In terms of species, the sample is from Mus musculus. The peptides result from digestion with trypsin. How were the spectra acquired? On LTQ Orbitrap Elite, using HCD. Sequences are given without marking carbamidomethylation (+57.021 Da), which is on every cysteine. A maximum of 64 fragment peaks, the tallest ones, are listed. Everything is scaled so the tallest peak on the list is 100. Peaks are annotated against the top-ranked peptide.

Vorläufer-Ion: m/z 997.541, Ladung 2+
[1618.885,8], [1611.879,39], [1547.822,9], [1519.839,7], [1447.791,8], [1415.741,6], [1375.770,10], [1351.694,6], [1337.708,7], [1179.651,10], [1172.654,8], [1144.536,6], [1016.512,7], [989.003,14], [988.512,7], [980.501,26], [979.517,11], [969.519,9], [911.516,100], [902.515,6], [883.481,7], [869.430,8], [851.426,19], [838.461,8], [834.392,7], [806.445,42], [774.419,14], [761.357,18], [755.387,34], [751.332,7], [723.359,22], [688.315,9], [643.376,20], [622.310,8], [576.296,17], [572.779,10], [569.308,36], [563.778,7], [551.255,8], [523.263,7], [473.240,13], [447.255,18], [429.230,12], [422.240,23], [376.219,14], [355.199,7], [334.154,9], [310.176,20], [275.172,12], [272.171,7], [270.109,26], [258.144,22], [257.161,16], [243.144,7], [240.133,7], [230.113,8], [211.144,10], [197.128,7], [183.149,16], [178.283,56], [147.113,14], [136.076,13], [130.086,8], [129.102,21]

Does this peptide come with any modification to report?
No, nothing to report.

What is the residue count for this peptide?
18 residues.

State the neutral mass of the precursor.
1993.067 Da; that is (m/z − 1.00728) times 2.

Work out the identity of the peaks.
y1-H2O at 129.102, y1-NH3 at 130.086, y1 at 147.113, y2-H2O at 257.161, y2-NH3 at 258.144, b3 at 270.109, y2 at 275.172, y3 at 376.219, y4 at 447.255, y6 at 643.376, y7 at 774.419, y14++ at 806.445, y16-H2O++ at 902.515, y16++ at 911.516, y10 at 1172.654, b12 at 1351.694, b14 at 1547.822, y14 at 1611.879, b15 at 1618.885

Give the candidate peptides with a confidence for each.
GDPLPVKDRIEMPVATQK, probability 99%

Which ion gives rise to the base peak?
Identity of m/z 911.516: y16++ - the last 16 residues (PLPVKDRIEMPVATQK), charge 2+.

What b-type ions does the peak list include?
b3, b12, b14 and b15.